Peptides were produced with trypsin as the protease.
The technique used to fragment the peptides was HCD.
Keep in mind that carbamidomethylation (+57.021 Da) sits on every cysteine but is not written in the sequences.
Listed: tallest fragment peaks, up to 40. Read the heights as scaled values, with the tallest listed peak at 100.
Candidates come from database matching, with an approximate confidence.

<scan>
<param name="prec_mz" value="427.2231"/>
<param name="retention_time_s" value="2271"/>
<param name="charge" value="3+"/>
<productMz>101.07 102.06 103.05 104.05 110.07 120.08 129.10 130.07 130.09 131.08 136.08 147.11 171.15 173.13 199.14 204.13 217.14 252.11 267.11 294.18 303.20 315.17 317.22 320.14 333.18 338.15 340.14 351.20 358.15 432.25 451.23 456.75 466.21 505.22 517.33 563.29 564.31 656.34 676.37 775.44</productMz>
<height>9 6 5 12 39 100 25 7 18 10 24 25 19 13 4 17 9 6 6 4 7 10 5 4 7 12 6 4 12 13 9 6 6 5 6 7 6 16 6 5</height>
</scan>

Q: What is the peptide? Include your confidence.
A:
1. FGYHVIMVEGK, 99%

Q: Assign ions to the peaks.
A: 102.06 -> imm. E; 104.05 -> imm. M; 110.07 -> imm. H; 120.08 -> imm. F; 129.10 -> y(1)-H2O; 130.09 -> y(1)-NH3; 136.08 -> imm. Y; 147.11 -> y(1); 204.13 -> y(2); 315.17 -> y(3)-H2O; 333.18 -> y(3); 358.15 -> internal GYH; 432.25 -> y(4); 456.75 -> y(8)²⁺; 505.22 -> b(4); 563.29 -> y(5); 676.37 -> y(6); 775.44 -> y(7)

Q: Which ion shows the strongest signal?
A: The ion imm. F accounts for m/z 120.08: the immonium ion of phenylalanine.